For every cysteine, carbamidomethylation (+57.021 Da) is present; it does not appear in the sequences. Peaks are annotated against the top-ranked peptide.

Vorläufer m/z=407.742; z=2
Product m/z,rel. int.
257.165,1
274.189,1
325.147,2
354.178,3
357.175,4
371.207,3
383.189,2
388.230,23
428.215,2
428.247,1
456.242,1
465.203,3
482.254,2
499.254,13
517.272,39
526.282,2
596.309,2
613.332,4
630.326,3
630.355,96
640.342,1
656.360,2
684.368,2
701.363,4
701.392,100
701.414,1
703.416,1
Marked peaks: 701.392 is y_6; 630.355 is y_5; 517.272 is y_4; 388.230 is y_3; 613.332 is y_5-NH3; 357.175 is internal LEN; 371.207 is y_3-NH3; 428.215 is internal ALEN; 684.368 is y_6-NH3; 456.242 is internal LENV; 257.165 is y_2-NH3; 274.189 is y_2
Sequences that fit:
#1 LALENVR (90%)
#2 IALENVR (5%)
Leucine and isoleucine cannot be told apart here.
Modifications: none; Molecular formula: C35H63N11O11; Calculated monoisotopic mass: 813.4709 Da; Share of listed intensity explained: 87%; Bonds covered: 5 of 6; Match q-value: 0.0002; From protein: Phosphatidylglycerol--prolipoprotein diacylglyceryl transferase (lgt, B8GZV6); Species: Caulobacter vibrioides; Observed mass: 813.469 Da; Order not fixed by the main ion series: V6-R7

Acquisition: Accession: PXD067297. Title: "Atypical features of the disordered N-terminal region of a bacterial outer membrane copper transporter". Material from Caulobacter vibrioides NA1000 was analysed. Conditions of this sample: strain: NA1000; medium: PYE. Cleavage enzyme: trypsin. Analysis was carried out on timsTOF Pro.